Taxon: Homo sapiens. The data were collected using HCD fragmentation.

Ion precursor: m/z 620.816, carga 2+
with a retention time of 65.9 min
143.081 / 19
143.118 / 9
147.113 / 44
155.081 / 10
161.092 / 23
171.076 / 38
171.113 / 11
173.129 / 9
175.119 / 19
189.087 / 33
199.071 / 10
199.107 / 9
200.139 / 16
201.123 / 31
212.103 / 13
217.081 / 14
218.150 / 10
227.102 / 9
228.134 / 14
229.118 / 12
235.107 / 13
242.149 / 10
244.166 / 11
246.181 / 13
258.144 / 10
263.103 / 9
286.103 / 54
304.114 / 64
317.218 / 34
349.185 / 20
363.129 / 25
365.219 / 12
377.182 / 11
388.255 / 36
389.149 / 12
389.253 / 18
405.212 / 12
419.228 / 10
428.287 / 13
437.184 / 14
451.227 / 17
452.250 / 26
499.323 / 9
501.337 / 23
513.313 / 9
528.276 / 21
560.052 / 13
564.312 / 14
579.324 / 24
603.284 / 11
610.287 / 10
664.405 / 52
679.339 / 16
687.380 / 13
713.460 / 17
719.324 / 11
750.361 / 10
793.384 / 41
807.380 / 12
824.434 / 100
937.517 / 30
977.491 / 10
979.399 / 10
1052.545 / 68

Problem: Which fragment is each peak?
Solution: 147.113 is y1 +K, 246.181 is y2 +V, 317.218 is y3 +A, 388.255 is y4 +A, 501.337 is y5 +I, 664.405 is y6 +Y, 824.434 is y7 +C(+57.02), 937.517 is y8 +L, 1052.545 is y9 +D, 189.087 is b2 +ST, 304.114 is b3 +D, 171.076 is b2-H2O, 286.103 is b3-H2O, 161.092 is a2, 143.081 is int(AA), 143.118 is int(AV-CO), 171.113 is int(AV), 199.071 is int(TD-H2O), 201.123 is int(DL-CO), 217.081 is int(TD), 229.118 is int(DL), 242.149 is int(AAV), 389.149 is int(DLC(+57.02)), 419.228 is int(YIAA), 437.184 is int(LC(+57.02)Y)

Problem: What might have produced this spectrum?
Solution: STDLC(+57.02)YIAAVK (secure)

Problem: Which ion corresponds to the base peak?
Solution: The peak at m/z 824.434 comes from y7, that is, the last 7 residues (CYIAAVK), charge 1+.

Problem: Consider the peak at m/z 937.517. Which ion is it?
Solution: The peak at m/z 937.517 is the ion y8, which here means the last 8 residues (LCYIAAVK), charge 1+.

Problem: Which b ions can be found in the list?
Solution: b2 and b3.

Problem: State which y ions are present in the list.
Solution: y1, y2, y3, y4, y5, y6, y7, y8 and y9.